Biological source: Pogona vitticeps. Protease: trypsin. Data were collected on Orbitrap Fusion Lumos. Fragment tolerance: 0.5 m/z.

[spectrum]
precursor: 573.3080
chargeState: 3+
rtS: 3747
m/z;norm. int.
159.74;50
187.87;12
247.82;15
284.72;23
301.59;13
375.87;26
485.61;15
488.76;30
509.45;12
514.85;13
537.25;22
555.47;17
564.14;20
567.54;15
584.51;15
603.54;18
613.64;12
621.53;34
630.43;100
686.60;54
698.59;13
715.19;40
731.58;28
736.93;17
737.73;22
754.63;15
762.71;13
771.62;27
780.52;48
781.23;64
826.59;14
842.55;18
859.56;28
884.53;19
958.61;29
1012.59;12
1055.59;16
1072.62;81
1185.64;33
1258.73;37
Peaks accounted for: y5+ = 603.54; y6+ +K = 731.58; y8+ +VQ = 958.61; y9+ +N = 1072.62; y9++ = 537.25; y10+ +W = 1258.73; y11++ +L = 686.60; y13++ +ST = 780.52; y13-H2O++ = 771.62; y7-NH3+ or b8-NH3+ = 842.55; y7+ or b8+ = 859.56; precursor-H2O+++ = 567.54
Assignment: SASTLWNVQKDLKDL
Probability correct: 0.99
Other candidates: n/a
PTMs: none; Calculated mass: 1716.9046 Da; Intensity explained: 37%; Bond coverage: 7 of 14; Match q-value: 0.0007; From protein: L-lactate dehydrogenase (LDHB, A0ABM5GDR5); Location: 319-333